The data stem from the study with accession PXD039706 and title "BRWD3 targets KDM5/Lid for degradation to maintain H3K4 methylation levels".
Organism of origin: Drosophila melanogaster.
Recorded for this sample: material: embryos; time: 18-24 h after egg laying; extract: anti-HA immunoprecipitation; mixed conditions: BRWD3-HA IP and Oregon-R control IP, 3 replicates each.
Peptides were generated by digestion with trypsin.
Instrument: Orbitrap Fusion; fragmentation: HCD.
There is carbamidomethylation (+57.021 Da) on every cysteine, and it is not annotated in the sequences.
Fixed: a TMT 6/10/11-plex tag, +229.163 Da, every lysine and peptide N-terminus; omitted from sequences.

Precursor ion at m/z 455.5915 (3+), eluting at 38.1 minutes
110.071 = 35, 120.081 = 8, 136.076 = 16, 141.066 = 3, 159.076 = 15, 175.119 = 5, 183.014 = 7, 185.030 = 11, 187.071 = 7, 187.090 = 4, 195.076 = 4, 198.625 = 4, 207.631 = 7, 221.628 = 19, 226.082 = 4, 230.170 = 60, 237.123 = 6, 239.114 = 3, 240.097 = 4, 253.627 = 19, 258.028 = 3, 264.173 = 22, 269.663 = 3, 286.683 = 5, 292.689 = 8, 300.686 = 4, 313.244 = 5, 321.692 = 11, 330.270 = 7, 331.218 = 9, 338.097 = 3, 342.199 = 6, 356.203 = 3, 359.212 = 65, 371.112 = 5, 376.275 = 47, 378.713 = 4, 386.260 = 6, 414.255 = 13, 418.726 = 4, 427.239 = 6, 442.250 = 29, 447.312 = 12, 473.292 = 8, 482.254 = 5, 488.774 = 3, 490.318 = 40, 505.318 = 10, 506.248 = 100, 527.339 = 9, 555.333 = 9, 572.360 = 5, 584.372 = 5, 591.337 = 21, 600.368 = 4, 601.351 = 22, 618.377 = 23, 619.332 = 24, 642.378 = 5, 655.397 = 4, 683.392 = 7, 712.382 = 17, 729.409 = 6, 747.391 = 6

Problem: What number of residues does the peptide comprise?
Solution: A total of 7 residues.

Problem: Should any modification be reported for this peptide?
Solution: Yes: oxidation on M2.

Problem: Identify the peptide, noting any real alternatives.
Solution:
  EM(+15.99)LQQNK (near certain)

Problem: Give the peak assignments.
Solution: 230.170 (cleaved tag); 331.218 (a1); 359.212 (b1); 376.275 (y1); 442.250 (b2-CH4SO); 473.292 (y2-NH3); 490.318 (y2); 506.248 (b2); 555.333 (b3-CH4SO); 591.337 (a3); 600.368 (y3-H2O); 601.351 (y3-NH3); 618.377 (y3); 619.332 (b3); 683.392 (b4-CH4SO); 729.409 (y4-NH3); 747.391 (b4)

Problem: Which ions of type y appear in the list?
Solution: y1, y2 and y3.